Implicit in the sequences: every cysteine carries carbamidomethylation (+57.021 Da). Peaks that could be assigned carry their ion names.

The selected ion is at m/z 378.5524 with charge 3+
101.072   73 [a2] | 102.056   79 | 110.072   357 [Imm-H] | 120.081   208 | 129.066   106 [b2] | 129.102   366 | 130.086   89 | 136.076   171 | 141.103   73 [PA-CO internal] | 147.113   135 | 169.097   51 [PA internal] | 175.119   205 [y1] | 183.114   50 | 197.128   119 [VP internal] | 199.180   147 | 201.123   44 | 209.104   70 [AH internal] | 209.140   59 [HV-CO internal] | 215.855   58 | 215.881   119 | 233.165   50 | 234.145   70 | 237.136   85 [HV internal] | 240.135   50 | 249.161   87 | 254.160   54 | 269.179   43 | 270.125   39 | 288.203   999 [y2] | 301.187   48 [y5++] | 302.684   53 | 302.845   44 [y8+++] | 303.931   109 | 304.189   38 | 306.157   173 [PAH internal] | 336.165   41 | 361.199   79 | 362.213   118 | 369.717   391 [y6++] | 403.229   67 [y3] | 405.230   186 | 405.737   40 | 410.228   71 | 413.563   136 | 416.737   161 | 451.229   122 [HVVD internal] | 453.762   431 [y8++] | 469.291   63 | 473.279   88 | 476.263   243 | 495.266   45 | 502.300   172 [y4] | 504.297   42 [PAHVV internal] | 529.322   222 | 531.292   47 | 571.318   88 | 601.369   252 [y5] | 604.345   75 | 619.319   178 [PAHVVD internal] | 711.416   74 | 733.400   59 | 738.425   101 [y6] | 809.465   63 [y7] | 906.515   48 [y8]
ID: AGVPAHVVDLR, very high
Modified residues: none | Chemical formula: C50H84N16O14 | Calculated monoisotopic mass: 1132.6353 Da | Cleavages seen: 9 of 10 | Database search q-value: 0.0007 | Measured neutral mass: 1132.635 Da | Peptide ends: one end was not made by the enzyme

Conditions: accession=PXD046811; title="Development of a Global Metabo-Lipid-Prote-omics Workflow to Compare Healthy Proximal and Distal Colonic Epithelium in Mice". Derived from Mus musculus. MTBE/MeOH/NH4Cl extraction; protein pellet lysed in urea, reduced, alkylated, trypsin digested, C18 desalted; nanoLC Q Exactive HF-X, DDA, positive mode. Conditions of this sample: genotype: wild type; health: healthy. Digestion protease: trypsin. Fragmentation: HCD; instrument: Q Exactive HF-X.